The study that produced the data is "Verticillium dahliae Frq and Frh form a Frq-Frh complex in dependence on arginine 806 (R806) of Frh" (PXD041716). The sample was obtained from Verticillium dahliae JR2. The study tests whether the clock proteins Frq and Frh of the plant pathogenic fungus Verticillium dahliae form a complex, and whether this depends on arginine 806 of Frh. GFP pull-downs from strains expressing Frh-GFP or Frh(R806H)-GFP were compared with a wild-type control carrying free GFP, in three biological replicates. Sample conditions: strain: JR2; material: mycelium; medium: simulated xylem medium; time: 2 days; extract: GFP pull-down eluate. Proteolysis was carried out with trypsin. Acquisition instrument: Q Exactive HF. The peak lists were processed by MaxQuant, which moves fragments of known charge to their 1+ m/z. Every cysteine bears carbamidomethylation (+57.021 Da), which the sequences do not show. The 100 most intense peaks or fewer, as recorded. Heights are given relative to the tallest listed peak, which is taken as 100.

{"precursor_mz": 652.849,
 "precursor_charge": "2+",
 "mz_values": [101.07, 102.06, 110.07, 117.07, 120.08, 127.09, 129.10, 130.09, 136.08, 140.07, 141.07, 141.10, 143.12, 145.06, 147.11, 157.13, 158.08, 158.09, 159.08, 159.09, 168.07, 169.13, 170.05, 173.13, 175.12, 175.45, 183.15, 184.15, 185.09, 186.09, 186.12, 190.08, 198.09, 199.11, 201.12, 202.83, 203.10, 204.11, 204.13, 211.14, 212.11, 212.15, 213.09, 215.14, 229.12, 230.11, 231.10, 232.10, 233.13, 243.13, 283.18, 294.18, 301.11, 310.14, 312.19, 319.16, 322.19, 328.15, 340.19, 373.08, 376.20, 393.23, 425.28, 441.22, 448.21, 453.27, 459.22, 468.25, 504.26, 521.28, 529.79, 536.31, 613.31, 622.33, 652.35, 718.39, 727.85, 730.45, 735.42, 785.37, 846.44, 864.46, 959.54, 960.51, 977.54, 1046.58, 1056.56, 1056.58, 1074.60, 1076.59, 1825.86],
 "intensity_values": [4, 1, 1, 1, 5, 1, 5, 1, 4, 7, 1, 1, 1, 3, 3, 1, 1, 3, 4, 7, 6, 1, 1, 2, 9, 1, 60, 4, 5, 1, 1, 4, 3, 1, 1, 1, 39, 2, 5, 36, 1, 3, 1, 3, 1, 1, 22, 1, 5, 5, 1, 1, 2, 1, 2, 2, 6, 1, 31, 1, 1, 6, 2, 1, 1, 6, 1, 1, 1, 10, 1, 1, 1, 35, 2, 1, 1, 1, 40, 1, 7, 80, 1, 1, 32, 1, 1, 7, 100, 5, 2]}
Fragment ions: y9 1074.60 | y7 864.46 | internal PL-CO 183.15 | y6 735.42 | a2 203.10 | internal PL 211.14 | y5 622.33 | y8 977.54 | internal EPL 340.19 | b2 231.10 | y4 521.28 | y1 175.12 | y7-H2O 846.44 | y9-H2O 1056.58 | y3 393.23 | internal PLEL 453.27 | y2 322.19 | internal LE 243.13 | imm. F 120.08 | internal PL-CO isotope 184.15 | imm. Q 101.07 | internal LT 215.14 | internal PL isotope 212.15 | y1-NH3 158.09 | a2 isotope 204.11 | imm. E 102.06 | y8-H2O 959.54 | b3 328.15 | b3-H2O 310.14 | b2 isotope 232.10 | b2-H2O 213.09 | y4-NH3 504.26 | y3-NH3 376.20 | internal TQ 230.11 | y8-NH3 960.51 | y6-NH3 718.39
Call: TEPLELTQAFR
Probability correct: 0.90
Mods: none
Calculated mass: 1303.6772 Da
Share of listed intensity explained: 83%
Backbone bonds with an ion: 9 of 10
Protein: NADH:ubiquinone oxidoreductase 30kDa subunit domain-containing protein (BJF96_g9443, A0A2J8D4S2)
Position in protein: 238-248
Observed mass: 1303.683 Da